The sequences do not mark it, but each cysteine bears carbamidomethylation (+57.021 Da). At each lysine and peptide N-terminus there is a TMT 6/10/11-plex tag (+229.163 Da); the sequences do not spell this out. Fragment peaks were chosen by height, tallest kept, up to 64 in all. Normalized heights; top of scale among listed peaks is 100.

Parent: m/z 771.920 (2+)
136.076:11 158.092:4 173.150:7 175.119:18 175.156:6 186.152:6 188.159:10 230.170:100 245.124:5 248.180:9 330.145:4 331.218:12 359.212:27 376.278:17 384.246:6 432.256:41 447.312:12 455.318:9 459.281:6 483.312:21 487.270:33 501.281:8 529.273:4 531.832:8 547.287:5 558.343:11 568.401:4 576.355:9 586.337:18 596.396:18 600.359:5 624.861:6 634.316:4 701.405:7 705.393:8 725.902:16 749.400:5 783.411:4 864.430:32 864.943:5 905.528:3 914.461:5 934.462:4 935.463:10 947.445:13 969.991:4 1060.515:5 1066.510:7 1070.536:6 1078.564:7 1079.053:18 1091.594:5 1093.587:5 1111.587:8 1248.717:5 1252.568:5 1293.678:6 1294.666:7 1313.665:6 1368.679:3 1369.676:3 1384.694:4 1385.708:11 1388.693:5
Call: PGVIPSESN(+0.98)GLSR
P(correct): 0.99
Other candidates: none
Modifications: deamidation on N9 | Matched intensity: 39% | Bond coverage: 7 of 12 | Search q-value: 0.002 | Taxon: Homo sapiens | Measured neutral mass: 1541.825 Da
Identified fragments:
136.076 11 unassigned
158.092 4 y1-NH3
173.150 7 unassigned
175.119 18 y1
175.156 6 unassigned
186.152 6 unassigned
188.159 10 unassigned
230.170 100 tag ion
245.124 5 y2-NH3
248.180 9 unassigned
330.145 4 unassigned
331.218 12 unassigned
359.212 27 unassigned
376.278 17 unassigned
384.246 6 b2
432.256 41 y4
447.312 12 unassigned
455.318 9 a3
459.281 6 unassigned
483.312 21 b3
487.270 33 unassigned
501.281 8 unassigned
529.273 4 y5-H2O
531.832 8 unassigned
547.287 5 y5
558.343 11 unassigned
568.401 4 a4
576.355 9 unassigned
586.337 18 unassigned
596.396 18 b4
600.359 5 unassigned
624.861 6 unassigned
634.316 4 y6
701.405 7 unassigned
705.393 8 unassigned
725.902 16 unassigned
749.400 5 unassigned
783.411 4 unassigned
864.430 32 unassigned
864.943 5 unassigned
905.528 3 unassigned
914.461 5 unassigned
934.462 4 unassigned
935.463 10 unassigned
947.445 13 y9
969.991 4 unassigned
1060.515 5 y10
1066.510 7 unassigned
1070.536 6 unassigned
1078.564 7 unassigned
1079.053 18 unassigned
1091.594 5 unassigned
1093.587 5 b9-H2O
1111.587 8 b9
1248.717 5 unassigned
1252.568 5 unassigned
1293.678 6 unassigned
1294.666 7 unassigned
1313.665 6 unassigned
1368.679 3 unassigned
1369.676 3 unassigned
1384.694 4 unassigned
1385.708 11 unassigned
1388.693 5 unassigned

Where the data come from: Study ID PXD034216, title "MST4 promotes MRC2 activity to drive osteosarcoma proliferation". Sample species: Homo sapiens. Experimental condition: strain: SaOS-2; material: osteosarcoma cells; tmt mix: MST4 overexpression and empty vector control, three replicates each. Proteins were digested with trypsin. Fragmentation by HCD; spectra measured on Orbitrap Fusion.